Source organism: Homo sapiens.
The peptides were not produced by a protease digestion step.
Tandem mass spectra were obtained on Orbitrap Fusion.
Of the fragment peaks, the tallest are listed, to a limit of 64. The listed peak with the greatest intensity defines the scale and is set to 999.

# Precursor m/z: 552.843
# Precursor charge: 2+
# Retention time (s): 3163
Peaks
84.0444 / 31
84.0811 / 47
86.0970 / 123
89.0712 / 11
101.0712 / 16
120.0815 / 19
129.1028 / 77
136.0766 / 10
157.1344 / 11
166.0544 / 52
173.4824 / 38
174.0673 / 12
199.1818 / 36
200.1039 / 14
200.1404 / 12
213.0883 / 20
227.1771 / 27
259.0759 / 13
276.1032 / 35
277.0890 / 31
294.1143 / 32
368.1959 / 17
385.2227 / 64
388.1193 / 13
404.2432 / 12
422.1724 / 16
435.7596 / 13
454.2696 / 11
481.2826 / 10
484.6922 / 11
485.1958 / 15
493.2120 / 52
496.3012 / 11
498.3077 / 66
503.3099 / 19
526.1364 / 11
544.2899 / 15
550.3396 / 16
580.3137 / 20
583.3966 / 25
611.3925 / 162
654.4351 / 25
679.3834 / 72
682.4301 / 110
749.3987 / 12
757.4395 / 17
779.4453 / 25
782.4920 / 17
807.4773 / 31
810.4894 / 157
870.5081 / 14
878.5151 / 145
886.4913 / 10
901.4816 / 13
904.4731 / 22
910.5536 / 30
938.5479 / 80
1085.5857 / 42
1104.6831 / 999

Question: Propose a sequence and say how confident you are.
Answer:
1) LLAKELYRV | 95%

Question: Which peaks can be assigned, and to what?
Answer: 550.34 (y4+) | 679.38 (y5+ +E) | 807.48 (y6+ +K) | 404.24 (y6++) | 878.52 (y7+ +A) | 496.30 (y8++ +L) | 227.18 (b2+ +LL) | 199.18 (a2+) | 1104.68 (p+) | 84.04 (immonium E-H2O) | 84.08 (immonium K-NH3) | 86.10 (immonium L/I) | 136.08 (immonium Y)

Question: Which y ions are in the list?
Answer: y4, y5, y6, y7 and y8.

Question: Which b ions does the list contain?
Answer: b2.

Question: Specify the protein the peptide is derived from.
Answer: Protein associated with UVRAG as autophagy enhancer (RUBCNL, Q9H714), residues 341 to 349.

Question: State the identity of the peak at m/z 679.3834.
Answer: Peak m/z 679.3834 -> y5+: the last 5 residues (ELYRV), charge 1+.